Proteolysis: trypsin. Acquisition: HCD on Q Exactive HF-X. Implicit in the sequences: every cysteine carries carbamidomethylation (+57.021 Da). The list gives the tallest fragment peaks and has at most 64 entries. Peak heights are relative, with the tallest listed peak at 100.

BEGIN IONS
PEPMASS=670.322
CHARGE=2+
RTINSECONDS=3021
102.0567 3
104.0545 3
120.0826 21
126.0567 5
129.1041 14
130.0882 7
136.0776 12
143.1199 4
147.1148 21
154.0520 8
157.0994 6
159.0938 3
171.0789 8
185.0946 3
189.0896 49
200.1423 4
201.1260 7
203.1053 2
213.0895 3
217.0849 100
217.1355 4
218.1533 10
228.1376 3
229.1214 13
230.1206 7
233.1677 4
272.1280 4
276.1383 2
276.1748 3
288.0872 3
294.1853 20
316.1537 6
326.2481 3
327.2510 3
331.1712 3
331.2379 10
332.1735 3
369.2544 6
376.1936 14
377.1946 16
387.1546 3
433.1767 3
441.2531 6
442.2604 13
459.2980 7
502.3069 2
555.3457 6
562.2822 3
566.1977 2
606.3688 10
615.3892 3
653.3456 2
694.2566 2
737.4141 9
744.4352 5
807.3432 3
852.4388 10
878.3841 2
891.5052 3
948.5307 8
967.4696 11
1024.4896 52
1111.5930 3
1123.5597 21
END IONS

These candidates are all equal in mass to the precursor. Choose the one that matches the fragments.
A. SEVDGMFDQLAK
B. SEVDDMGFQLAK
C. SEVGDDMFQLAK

C fits best. Matching b and y ions: 10 for A, 10 for B and 13 for C.

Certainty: high, 99%
Peaks accounted for: 147.1148: y1, 218.1533: y2, 331.2379: y3, 459.2980: y4, 606.3688: y5, 737.4141: y6, 852.4388: y7, 967.4696: y8, 1024.4896: y9, 1123.5597: y10, 562.2822: y10(2+), 217.0849: b2, 316.1537: b3, 129.1041: y1-H2O, 130.0882: y1-NH3, 200.1423: y2-H2O, 201.1260: y2-NH3, 189.0896: a2, 157.0994: int(VG), 229.1214: int(EV), 272.1280: int(VGD), 276.1383: int(FQ), 288.0872: int(GDD), 387.1546: int(VGDD), 102.0567: immonium E, 104.0545: immonium M, 120.0826: immonium F